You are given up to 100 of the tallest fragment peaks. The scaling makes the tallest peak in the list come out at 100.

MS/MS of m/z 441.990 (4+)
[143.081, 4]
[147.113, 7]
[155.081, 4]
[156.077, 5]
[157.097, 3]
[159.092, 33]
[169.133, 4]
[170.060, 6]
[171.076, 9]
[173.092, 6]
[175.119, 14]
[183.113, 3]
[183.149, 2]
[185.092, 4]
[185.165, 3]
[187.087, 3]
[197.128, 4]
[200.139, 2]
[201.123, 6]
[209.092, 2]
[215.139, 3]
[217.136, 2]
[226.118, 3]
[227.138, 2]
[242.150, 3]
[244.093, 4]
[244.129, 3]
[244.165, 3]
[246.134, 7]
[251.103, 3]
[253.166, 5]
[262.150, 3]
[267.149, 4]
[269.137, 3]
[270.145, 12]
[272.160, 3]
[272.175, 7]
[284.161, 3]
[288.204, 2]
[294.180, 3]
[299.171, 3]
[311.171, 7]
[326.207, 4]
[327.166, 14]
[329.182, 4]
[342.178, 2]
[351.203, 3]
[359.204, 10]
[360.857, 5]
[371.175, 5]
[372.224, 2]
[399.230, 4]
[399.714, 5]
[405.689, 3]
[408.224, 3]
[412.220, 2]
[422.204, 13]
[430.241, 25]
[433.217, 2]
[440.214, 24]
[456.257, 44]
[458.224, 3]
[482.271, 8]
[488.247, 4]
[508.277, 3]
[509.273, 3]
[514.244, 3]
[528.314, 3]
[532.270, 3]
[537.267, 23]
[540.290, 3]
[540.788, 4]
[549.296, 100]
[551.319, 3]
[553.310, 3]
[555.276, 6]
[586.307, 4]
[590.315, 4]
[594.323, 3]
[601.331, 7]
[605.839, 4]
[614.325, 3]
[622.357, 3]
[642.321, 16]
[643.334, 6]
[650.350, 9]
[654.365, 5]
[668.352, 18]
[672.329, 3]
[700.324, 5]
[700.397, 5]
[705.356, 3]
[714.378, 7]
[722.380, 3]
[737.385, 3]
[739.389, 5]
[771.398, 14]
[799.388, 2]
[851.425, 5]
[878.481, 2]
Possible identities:
1. EAKEPLWIRPDAPSR (confidence 99%)
Mods: none; Elemental formula: C79H125N23O23; Calculated monoisotopic mass: 1763.9319 Da; Share of listed intensity explained: 53%; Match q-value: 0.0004; From protein: Cystathionine beta-synthase (CBS, P35520); Neutral mass: 1763.931 Da; Stretches of unproven order: E1-K3, P10-D11
What each peak is:
157.097 → PS-CO internal
159.092 → imm W
173.092 → a2
175.119 → y1
185.092 → PS internal
200.139 → AK internal
262.150 → y2
269.137 → b5-H2O++
311.171 → b3-H2O
329.182 → b3
342.178 → y3-NH3
359.204 → y3
399.714 → y7++
430.241 → y4
440.214 → b4-H2O
456.257 → y8++
458.224 → b4
482.271 → IRPD internal
537.267 → b5-H2O
540.290 → y9-H2O++
540.788 → y9-NH3++
549.296 → y9++
553.310 → b9-H2O++
555.276 → b5
605.839 → y10++
642.321 → y6
650.350 → b6-H2O
654.365 → y11++

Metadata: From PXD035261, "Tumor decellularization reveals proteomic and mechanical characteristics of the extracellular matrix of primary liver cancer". Source organism: Homo sapiens. Digested with trypsin. Fragmentation by HCD; spectra measured on Orbitrap Fusion Lumos.